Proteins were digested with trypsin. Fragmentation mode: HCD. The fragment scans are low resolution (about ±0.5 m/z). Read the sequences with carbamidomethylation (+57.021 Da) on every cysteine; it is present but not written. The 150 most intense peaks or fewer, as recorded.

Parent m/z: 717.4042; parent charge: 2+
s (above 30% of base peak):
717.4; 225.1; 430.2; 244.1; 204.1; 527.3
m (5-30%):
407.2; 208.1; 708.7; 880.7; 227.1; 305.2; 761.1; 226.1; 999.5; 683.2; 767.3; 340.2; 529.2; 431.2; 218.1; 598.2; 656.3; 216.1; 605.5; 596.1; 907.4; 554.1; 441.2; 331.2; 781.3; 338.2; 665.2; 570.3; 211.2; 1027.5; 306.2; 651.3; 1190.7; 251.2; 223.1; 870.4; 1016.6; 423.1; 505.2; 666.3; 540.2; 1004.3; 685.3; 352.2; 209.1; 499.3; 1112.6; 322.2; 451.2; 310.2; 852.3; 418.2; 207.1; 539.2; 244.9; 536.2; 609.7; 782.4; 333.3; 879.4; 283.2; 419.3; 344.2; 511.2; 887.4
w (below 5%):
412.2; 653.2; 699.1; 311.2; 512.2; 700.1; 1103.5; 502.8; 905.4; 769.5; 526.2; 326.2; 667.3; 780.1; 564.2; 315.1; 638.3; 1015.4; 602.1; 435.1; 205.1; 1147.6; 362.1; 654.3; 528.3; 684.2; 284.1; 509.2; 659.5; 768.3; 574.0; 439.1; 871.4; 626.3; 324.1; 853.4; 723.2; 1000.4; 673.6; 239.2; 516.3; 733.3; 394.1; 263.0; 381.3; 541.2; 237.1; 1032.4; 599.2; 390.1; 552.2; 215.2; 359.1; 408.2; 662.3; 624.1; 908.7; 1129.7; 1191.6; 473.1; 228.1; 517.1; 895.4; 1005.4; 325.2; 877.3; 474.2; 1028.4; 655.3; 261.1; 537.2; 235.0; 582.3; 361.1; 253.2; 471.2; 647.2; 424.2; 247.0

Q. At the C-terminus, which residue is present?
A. K, that is, lysine.

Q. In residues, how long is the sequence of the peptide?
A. 13 residues long.

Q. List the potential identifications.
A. SHPIETLEPVIAK (firm, 99%)

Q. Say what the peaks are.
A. 207.1 is b2-H2O, 218.1 is y2, 225.1 is b2, 322.2 is b3, 331.2 is y3, 407.2 is a4, 412.2 is y4-H2O, 430.2 is y4, 431.2 is y4 13C, 435.1 is b4, 527.3 is y5, 528.3 is y5 13C, 536.2 is a5, 564.2 is b5, 605.5 is y11++, 638.3 is y6-H2O, 656.3 is y6, 665.2 is b6, 769.5 is y7, 870.4 is y8, 871.4 is y8 13C, 907.4 is b8, 999.5 is y9, 1000.4 is y9 13C, 1103.5 is b10, 1112.6 is y10

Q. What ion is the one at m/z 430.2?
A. mz=430.2; ion=y4; description=the last 4 residues (VIAK), charge 1+

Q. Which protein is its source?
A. Uncharacterized protein YeaC (yeaC, P94474), residues 193 to 205.